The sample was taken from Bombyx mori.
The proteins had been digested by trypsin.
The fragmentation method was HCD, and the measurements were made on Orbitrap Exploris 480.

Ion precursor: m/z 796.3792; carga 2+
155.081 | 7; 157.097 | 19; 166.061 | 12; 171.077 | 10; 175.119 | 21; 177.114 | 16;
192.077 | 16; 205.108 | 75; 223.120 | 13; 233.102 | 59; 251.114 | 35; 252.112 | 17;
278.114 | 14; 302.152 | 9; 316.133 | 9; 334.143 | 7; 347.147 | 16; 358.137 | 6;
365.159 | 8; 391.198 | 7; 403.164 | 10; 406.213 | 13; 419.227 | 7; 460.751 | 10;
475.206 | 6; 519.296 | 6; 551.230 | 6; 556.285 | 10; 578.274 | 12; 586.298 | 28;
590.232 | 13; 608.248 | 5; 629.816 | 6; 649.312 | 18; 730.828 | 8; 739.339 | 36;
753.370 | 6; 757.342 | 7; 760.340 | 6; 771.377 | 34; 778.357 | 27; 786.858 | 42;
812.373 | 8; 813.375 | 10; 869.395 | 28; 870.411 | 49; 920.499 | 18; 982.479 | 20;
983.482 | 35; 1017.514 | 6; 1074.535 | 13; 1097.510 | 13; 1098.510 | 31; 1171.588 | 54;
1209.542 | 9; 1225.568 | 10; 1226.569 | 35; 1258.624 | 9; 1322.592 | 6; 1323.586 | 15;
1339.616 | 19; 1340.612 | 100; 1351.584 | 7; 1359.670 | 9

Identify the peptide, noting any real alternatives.
TMTSPGFVGSAHSAGGK
ID confidence: 99%

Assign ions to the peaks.
m/z 419.227: y5
m/z 556.285: y6 +H
m/z 771.377: y9 +GSA
m/z 1017.514: y11 +FV
m/z 1074.535: y12 +G
m/z 1171.588: y13 +P
m/z 586.298: y13^2
m/z 1258.624: y14 +S
m/z 629.816: y14^2
m/z 1359.670: y15 +T
m/z 334.143: b3 +TMT
m/z 753.370: y9-18
m/z 316.133: b3-18
m/z 403.164: b4-18
m/z 578.274: b12-18^2

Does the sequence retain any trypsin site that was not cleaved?
No missed cleavages.